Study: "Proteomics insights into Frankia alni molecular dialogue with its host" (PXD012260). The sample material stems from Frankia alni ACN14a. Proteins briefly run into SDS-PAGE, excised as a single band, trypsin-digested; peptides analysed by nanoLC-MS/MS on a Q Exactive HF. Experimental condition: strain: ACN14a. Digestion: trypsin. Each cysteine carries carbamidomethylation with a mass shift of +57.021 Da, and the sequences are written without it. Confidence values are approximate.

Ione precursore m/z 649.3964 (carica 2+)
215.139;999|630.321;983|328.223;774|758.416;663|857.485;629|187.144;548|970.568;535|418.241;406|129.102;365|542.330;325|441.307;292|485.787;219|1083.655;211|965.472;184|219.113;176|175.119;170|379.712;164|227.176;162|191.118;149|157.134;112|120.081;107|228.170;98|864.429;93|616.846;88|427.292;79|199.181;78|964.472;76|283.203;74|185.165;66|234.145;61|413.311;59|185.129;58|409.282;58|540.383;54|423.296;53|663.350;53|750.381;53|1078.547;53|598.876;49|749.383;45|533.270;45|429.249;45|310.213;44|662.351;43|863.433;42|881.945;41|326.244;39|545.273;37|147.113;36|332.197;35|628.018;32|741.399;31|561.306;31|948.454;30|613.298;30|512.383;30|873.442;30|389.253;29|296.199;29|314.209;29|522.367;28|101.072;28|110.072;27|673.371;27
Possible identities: {"TLILVKPDGVSR": "very strong"}
Calculated monoisotopic mass: 1296.7765 Da; Matched intensity: 75%; Backbone bonds with an ion: 9 of 11; Protein: Nucleoside diphosphate kinase (ndk, Q0RPG8); Protein positions: 6-17; Protein's organism: Frankia alni; Measured neutral mass: 1296.778 Da
Assignments: [(215.139, "b2"), (630.321, "y6"), (328.223, "b3"), (758.416, "y7"), (857.485, "y8"), (187.144, "a2"), (970.568, "y9"), (418.241, "y4"), (542.330, "y10²⁺"), (441.307, "b4"), (485.787, "y9²⁺"), (1083.655, "y10"), (175.119, "y1"), (379.712, "y7²⁺"), (227.176, "int(LI)"), (228.170, "int(VK)"), (199.181, "int(LI-CO)"), (413.311, "a4"), (423.296, "b4-H2O"), (598.876, "y11²⁺"), (533.270, "y5"), (429.249, "y8²⁺"), (310.213, "b3-H2O"), (326.244, "int(ILV)"), (613.298, "y6-NH3"), (522.367, "b5-H2O")]